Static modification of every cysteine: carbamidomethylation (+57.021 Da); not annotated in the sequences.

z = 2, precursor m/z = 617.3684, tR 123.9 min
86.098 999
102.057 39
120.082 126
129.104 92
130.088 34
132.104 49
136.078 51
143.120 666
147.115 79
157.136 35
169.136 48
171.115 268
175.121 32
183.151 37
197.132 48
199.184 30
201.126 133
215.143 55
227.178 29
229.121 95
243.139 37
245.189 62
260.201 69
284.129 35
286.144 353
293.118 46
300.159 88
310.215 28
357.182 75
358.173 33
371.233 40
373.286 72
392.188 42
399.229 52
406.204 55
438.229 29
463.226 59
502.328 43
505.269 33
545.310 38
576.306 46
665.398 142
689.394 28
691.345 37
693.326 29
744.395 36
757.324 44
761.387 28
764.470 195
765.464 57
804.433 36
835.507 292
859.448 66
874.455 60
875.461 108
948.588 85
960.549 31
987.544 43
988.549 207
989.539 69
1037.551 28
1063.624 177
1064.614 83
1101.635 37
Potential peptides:
1. GIDLAVYELLK (confident, 99%)
Elemental formula: C58H96N12O17; Theoretical neutral mass: 1232.7016 Da; Precursor error: +16.7 ppm; Backbone bonds with an ion: 9 of 10; Protein: Mitochondrial adenyl nucleotide antiporter SLC25A24 (SLC25A24, Q6NUK1); Location: 359-369; Taxon: Homo sapiens; Residues the ladder does not order: G1-I2
Explained peaks: 86.098 -> imm L/I | 102.057 -> imm E | 129.104 -> y(1)-H2O | 130.088 -> y(1)-NH3 | 136.078 -> imm Y | 143.120 -> a(2) | 147.115 -> y(1) | 171.115 -> b(2) | 199.184 -> internal LL-CO | 201.126 -> internal ID-CO | 215.143 -> internal EL-CO | 227.178 -> internal LL | 229.121 -> internal ID | 243.139 -> internal EL | 260.201 -> y(2) | 286.144 -> b(3) | 293.118 -> internal YE | 300.159 -> internal DLA | 371.233 -> a(4) | 373.286 -> y(3) | 392.188 -> internal VYE | 399.229 -> b(4) | 406.204 -> internal YEL | 463.226 -> internal AVYE | 502.328 -> y(4) | 665.398 -> y(5) | 764.470 -> y(6) | 835.507 -> y(7) | 948.588 -> y(8) | 1063.624 -> y(9)

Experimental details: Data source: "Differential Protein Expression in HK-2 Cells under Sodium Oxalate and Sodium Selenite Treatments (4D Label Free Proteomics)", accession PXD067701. Species of origin: Homo sapiens. Conditions of this sample: strain: HK-2; material: cells; treatment: sodium oxalate. The digest was prepared with trypsin. Instrument: Q Exactive, HCD.